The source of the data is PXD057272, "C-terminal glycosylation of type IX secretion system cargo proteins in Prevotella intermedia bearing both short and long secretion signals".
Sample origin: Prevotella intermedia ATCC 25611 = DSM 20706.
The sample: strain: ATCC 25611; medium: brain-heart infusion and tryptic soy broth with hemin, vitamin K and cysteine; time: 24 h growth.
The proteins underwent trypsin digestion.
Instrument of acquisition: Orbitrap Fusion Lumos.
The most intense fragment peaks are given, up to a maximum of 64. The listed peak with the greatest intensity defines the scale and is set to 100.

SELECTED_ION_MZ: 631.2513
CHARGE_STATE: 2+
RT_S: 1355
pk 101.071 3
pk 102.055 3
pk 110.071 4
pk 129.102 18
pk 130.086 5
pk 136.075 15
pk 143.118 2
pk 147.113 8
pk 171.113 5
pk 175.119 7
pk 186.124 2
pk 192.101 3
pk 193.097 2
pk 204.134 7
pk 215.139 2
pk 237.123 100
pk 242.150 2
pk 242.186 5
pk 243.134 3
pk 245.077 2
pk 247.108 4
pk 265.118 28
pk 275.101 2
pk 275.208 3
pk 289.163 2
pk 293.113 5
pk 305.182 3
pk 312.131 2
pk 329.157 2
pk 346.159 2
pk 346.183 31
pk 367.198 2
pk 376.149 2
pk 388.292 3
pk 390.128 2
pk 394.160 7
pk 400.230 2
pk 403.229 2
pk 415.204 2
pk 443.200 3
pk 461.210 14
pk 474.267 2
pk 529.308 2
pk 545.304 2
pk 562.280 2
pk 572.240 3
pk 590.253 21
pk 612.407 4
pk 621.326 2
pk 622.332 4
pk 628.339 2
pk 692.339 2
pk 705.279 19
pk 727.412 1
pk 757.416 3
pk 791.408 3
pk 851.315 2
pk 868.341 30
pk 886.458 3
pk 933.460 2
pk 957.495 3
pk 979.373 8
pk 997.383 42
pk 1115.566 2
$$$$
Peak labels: 175.119 -> y1 | 289.163 -> y2 | 346.183 -> y3 | 461.210 -> y4 | 590.253 -> y5 | 705.279 -> y6 | 868.341 -> y7 | 997.383 -> y8 | 265.118 -> b2 | 394.160 -> b3 | 329.157 -> y3-NH3 | 443.200 -> y4-H2O | 572.240 -> y5-H2O | 851.315 -> y7-NH3 | 979.373 -> y8-H2O | 247.108 -> b2-H2O | 376.149 -> b3-H2O | 237.123 -> a2 | 245.077 -> internal DE | 275.101 -> internal YE-H2O | 293.113 -> internal YE | 102.055 -> imm(E) | 136.075 -> imm(Y)
Peptide: TYEYDEN[Deamidated]GNR
Conf.: almost certain
PTMs: deamidation on N7
Calculated mass: 1260.4895 Da
Error: -1.1 ppm
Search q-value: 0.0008
Residues the ladder does not order: T1-Y2